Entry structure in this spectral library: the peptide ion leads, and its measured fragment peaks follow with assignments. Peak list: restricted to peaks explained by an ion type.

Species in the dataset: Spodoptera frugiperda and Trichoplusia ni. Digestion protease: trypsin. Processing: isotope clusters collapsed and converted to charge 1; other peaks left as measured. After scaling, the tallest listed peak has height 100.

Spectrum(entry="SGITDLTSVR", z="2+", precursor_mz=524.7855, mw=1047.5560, ms2=[
    (117.066, 4, "a(2)"),
    (143.118, 8, "internal GI-CO"),
    (145.061, 8, "b(2)"),
    (158.092, 4, "y(1)-NH3"),
    (159.112, 2, "internal SV-CO"),
    (171.076, 3, "internal TS-H2O"),
    (171.113, 3, "internal GI"),
    (175.119, 23, "y(1)"),
    (187.108, 7, "internal SV"),
    (187.144, 6, "internal IT-CO"),
    (189.087, 4, "internal TS"),
    (197.128, 5, "internal IT-H2O"),
    (201.123, 2, "internal DL-CO"),
    (215.139, 22, "internal IT"),
    (217.081, 6, "internal TD"),
    (229.118, 2, "internal DL"),
    (230.150, 2, "a(3)"),
    (240.134, 2, "b(3)-H2O"),
    (257.161, 3, "y(2)-NH3"),
    (258.144, 11, "b(3)"),
    (272.160, 4, "internal GIT"),
    (274.187, 3, "y(2)"),
    (312.154, 3, "internal ITD-H2O"),
    (330.166, 5, "internal ITD"),
    (341.182, 6, "b(4)-H2O"),
    (344.193, 4, "y(3)-NH3"),
    (359.192, 31, "b(4)"),
    (361.220, 11, "y(3)"),
    (445.242, 3, "y(4)-NH3"),
    (456.207, 3, "b(5)-H2O"),
    (462.267, 28, "y(4)"),
    (474.219, 2, "b(5)"),
    (557.342, 2, "y(5)-H2O"),
    (575.351, 58, "y(5)"),
    (673.353, 3, "y(6)-NH3"),
    (690.377, 46, "y(6)"),
    (773.412, 8, "y(7)-H2O"),
    (791.425, 100, "y(7)"),
    (904.509, 4, "y(8)"),
    (943.520, 2, "y(9)-H2O"),
    (961.532, 2, "y(9)")
])
Estimated confidence: high, 99%

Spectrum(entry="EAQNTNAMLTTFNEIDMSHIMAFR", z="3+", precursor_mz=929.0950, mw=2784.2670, ms2=[
    (110.072, 12, "imm(H)"),
    (120.081, 66, "imm(F)"),
    (173.092, 19, "a(2)"),
    (175.119, 31, "y(1)"),
    (183.077, 34, "b(2)-H2O"),
    (186.087, 10, "internal NA"),
    (198.087, 13, "internal NT-H2O"),
    (200.103, 22, "internal AQ"),
    (216.098, 39, "internal NT"),
    (219.080, 15, "internal MS"),
    (226.082, 26, "internal NE-H2O"),
    (243.109, 25, "internal QN"),
    (244.093, 21, "internal NE"),
    (262.119, 29, "internal FN"),
    (287.133, 35, "internal TNA"),
    (311.135, 43, "b(3)-H2O"),
    (317.128, 18, "internal NAM"),
    (322.187, 17, "y(2)"),
    (329.144, 18, "b(3)"),
    (391.162, 13, "internal FNE"),
    (393.225, 30, "y(3)"),
    (401.179, 15, "internal NTNA"),
    (524.262, 50, "y(4)"),
    (637.349, 31, "y(5)"),
    (711.300, 31, "b(7)-H2O"),
    (774.409, 39, "y(6)"),
    (861.440, 45, "y(7)"),
    (1107.506, 100, "y(9)"),
    (1220.591, 47, "y(10)"),
    (1349.635, 34, "y(11)"),
    (1446.654, 11, "y(12)-NH3"),
    (1463.676, 73, "y(12)"),
    (1610.747, 45, "y(13)"),
    (1711.794, 39, "y(14)"),
    (1812.838, 40, "y(15)")
])
Estimated confidence: high, 99%

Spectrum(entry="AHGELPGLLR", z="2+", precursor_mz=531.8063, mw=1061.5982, ms2=[
    (110.072, 49, "imm(H)"),
    (143.118, 14, "internal GL-CO"),
    (155.081, 4, "internal PG"),
    (158.092, 7, "y(1)-NH3"),
    (167.093, 3, "internal HG-CO"),
    (171.113, 5, "internal GL"),
    (175.119, 47, "y(1)"),
    (181.108, 30, "a(2)"),
    (195.089, 8, "internal HG"),
    (209.103, 75, "b(2)"),
    (266.126, 11, "b(3)"),
    (268.165, 7, "internal LPG"),
    (271.175, 4, "y(2)-NH3"),
    (306.120, 3, "internal HGE-H2O"),
    (324.130, 5, "internal HGE"),
    (367.172, 3, "a(4)"),
    (381.250, 3, "internal LPGL"),
    (395.167, 8, "b(4)"),
    (437.214, 4, "internal HGEL"),
    (538.334, 11, "y(5)-NH3"),
    (555.361, 36, "y(5)"),
    (668.445, 24, "y(6)"),
    (797.488, 11, "y(7)"),
    (854.509, 100, "y(8)"),
    (991.569, 25, "y(9)")
])
Estimated confidence: high, 99%

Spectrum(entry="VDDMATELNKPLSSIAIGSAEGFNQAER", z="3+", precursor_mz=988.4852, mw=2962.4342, ms2=[
    (120.081, 9, "imm(F)"),
    (143.118, 7, "internal IG-CO"),
    (157.133, 6, "internal IA-CO"),
    (159.076, 4, "internal SA"),
    (171.113, 9, "internal IG"),
    (173.092, 4, "internal AT"),
    (175.119, 25, "y(1)"),
    (183.149, 6, "internal PL-CO"),
    (185.128, 5, "internal IA"),
    (201.087, 10, "internal AE"),
    (201.123, 5, "internal LS"),
    (211.144, 4, "internal PL"),
    (215.102, 4, "b(2)"),
    (231.097, 4, "internal TE"),
    (242.149, 6, "internal AIG"),
    (243.110, 7, "internal NQ"),
    (280.165, 4, "internal PLS-H2O"),
    (298.175, 8, "internal PLS"),
    (304.162, 6, "y(2)"),
    (330.129, 32, "b(3)"),
    (362.101, 6, "internal DDM"),
    (375.199, 10, "y(3)"),
    (503.259, 6, "y(4)"),
    (532.205, 5, "b(5)"),
    (617.301, 16, "y(5)"),
    (744.283, 5, "b(7)-H2O"),
    (762.297, 5, "b(7)"),
    (764.370, 13, "y(6)"),
    (821.388, 62, "y(7)"),
    (875.384, 6, "b(8)"),
    (950.431, 47, "y(8)"),
    (1021.468, 25, "y(9)"),
    (1108.500, 30, "y(10)"),
    (1147.507, 15, "y(11)-H2O"),
    (1165.521, 100, "y(11)"),
    (1278.605, 29, "y(12)"),
    (1331.633, 5, "y(13)-H2O"),
    (1349.641, 28, "y(13)"),
    (1483.708, 13, "b(14)-H2O"),
    (1501.723, 4, "b(14)")
])
Estimated confidence: high, 99%